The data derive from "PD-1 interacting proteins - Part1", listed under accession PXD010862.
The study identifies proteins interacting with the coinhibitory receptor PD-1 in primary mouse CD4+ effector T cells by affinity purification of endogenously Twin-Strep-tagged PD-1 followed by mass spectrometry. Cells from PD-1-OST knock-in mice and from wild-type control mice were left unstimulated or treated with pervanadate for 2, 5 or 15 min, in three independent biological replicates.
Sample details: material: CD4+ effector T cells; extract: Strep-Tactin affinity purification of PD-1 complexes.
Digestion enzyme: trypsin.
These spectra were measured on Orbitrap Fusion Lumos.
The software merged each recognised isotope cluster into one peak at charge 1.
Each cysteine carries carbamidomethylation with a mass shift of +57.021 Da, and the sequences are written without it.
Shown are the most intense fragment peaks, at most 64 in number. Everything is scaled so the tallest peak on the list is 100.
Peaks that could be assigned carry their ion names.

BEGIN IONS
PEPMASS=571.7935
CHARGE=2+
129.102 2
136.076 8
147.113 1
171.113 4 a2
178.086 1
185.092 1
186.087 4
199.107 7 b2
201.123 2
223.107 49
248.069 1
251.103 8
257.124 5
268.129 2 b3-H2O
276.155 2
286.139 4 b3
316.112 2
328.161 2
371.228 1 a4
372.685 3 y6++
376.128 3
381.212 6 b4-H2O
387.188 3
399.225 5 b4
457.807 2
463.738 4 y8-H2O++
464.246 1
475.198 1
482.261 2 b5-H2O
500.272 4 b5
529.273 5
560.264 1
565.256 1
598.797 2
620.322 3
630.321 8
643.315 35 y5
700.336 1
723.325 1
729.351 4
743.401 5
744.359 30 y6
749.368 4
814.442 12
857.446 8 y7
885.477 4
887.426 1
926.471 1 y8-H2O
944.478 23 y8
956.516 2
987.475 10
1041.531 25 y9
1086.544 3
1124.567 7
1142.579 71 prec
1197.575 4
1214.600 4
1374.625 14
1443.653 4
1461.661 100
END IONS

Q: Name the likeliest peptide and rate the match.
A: TPSITPQQDR
Confidence: very high